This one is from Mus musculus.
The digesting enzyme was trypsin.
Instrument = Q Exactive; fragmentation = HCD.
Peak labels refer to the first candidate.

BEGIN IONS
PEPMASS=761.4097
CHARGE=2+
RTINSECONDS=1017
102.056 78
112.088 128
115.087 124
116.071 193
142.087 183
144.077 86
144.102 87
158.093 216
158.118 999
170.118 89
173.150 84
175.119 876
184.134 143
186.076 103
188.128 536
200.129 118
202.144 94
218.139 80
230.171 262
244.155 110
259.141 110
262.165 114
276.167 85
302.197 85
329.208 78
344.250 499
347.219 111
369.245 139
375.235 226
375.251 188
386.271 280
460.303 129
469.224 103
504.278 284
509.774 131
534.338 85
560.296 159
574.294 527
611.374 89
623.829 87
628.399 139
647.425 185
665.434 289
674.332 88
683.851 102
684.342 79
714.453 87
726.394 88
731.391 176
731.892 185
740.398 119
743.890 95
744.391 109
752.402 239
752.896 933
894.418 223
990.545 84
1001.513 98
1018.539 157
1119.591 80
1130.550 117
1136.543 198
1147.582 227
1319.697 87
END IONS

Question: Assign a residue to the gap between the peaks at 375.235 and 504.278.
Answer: A difference of 129.043 is observed; it matches glutamate (E), residue mass 129.043.

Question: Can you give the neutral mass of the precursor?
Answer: 1520.805 Da, i.e. (m/z − 1.00728) × 2.

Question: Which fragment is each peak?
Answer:
| m/z | ion |
|---|---|
| 175.119 | y1 |
| 276.167 | y2 |
| 375.235 | y3 |
| 504.278 | y4 |
| 894.418 | y8 |
| 1136.543 | y10 |
| 386.271 | b1 |
| 628.399 | b3 |
| 1018.539 | b7 |
| 509.774 | b7 2+ |
| 1147.582 | b8 |
| 574.294 | b8 2+ |
| 623.829 | b9 2+ |
| 158.093 | y1-NH3 |
| 259.141 | y2-NH3 |
| 611.374 | b3-NH3 |
| 1001.513 | b7-NH3 |
| 1130.550 | b8-NH3 |
| 990.545 | a7 |
| 1119.591 | a8 |
| 752.402 | precursor-H2O 2+ |
| 752.896 | precursor-NH3 2+ |
| 102.056 | imm. E |
| 112.088 | imm. R-NH3 |
| 230.171 | tag ion |

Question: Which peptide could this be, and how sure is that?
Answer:
1. (tmt)-RLESSSEEVTR	very strong, 99%